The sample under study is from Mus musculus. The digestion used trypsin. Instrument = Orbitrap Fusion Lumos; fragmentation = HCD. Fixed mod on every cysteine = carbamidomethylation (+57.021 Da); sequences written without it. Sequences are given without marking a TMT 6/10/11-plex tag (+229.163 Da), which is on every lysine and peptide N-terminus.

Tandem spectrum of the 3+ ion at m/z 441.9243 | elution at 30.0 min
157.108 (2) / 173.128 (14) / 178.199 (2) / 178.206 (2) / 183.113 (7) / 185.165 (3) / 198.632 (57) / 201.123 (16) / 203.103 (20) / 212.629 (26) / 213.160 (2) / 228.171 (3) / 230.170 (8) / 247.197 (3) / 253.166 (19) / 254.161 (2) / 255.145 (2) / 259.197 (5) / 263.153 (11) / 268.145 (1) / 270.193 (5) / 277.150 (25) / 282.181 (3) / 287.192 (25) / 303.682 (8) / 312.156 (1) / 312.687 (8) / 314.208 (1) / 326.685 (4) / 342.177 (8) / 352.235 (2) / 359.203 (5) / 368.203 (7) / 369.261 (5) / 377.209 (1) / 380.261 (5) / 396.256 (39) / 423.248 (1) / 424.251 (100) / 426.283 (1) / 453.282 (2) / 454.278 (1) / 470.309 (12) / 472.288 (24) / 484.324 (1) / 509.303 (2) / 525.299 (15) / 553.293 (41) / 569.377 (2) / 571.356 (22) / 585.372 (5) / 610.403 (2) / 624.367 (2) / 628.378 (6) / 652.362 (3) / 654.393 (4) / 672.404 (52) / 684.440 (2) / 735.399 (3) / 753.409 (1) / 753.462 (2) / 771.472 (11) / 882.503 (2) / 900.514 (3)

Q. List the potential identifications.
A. GHEVTVLRPS (very high, 99%)

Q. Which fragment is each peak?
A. internal VT-CO = 173.128; internal VT-H2O = 183.113; internal VL-CO = 185.165; internal VT = 201.123; y2 = 203.103; b2++ = 212.629; internal VL = 213.160; intact tag = 230.170; internal RP = 254.161; a1 = 259.197; b3-H2O++ = 268.145; internal LR = 270.193; b3++ = 277.150; b1 = 287.192; internal TVL = 314.208; b4++ = 326.685; y3-NH3 = 342.177; y3 = 359.203; b5-H2O++ = 368.203; internal VLR = 369.261; b5++ = 377.209; a2 = 396.256; b2 = 424.251; y4-H2O = 454.278; internal TVLR = 470.309; y4 = 472.288; a3 = 525.299; b3 = 553.293; y5 = 571.356; a4 = 624.367; b4 = 652.362; y6-H2O = 654.393; y6 = 672.404; b5-H2O = 735.399; b5 = 753.409; y7-H2O = 753.462; y7 = 771.472; y8-H2O = 882.503; y8 = 900.514